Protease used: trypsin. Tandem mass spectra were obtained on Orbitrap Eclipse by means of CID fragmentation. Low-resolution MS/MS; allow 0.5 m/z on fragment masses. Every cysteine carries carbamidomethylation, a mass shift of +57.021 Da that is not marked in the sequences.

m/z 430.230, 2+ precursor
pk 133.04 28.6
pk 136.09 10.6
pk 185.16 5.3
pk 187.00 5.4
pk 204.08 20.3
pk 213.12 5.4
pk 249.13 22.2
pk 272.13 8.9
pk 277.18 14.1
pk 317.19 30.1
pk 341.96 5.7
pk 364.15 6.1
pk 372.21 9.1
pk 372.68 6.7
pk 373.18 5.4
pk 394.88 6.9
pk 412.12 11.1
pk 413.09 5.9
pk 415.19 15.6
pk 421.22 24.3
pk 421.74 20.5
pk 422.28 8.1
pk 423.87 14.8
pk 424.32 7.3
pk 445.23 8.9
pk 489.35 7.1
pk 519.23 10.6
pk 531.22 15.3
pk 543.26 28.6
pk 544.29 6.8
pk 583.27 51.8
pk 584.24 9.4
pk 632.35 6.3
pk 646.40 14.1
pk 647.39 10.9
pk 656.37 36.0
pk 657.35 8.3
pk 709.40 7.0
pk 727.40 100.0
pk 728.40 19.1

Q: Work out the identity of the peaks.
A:
y2 204.08
y3 317.19
b4 415.19
p-H2O 2+ 421.22
y4 445.23
b5 543.26
b6 656.37
b6 M+1 657.35

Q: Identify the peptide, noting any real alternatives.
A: EDAVQLGK
Confidence: high